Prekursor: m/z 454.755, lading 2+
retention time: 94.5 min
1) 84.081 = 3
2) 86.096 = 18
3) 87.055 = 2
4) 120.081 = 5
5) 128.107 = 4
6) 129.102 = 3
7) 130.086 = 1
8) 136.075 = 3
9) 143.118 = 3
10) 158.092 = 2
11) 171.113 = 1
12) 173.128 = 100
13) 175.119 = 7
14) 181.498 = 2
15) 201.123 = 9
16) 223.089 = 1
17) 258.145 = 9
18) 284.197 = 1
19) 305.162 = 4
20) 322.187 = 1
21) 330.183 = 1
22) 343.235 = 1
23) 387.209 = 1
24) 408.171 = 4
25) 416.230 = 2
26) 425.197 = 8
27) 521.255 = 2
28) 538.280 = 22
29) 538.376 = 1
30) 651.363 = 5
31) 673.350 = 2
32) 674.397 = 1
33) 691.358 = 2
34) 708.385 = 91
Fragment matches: 86.096 = immonium L/I, 120.081 = immonium F, 143.118 = int. IG-CO, 158.092 = y1-NH3, 171.113 = int. IG, 173.128 = a2, 175.119 = y1, 201.123 = b2, 258.145 = b3, 284.197 = int. IGL, 305.162 = y2-NH3, 322.187 = y2, 330.183 = int. LLC, 408.171 = y3-NH3, 425.197 = y3, 521.255 = y4-NH3, 538.280 = y4, 651.363 = y5, 691.358 = y6-NH3, 708.385 = y6
Call: SIGLLCFR
ID confidence: secure, 99%
Modified residues: none; Calculated mass: 907.4950 Da; Share of listed intensity explained: 92%; Bond coverage: 6 of 7; Protein's organism: Pisum sativum; Precursor neutral mass: 907.495 Da

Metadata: The sample comes from Lathyrus oleraceus. Conditions of this sample: material: chloroplast membrane fraction; extract: sucrose gradient membrane fraction, in-gel tryptic digest. For digestion, trypsin was used. Which instrument? Orbitrap Eclipse.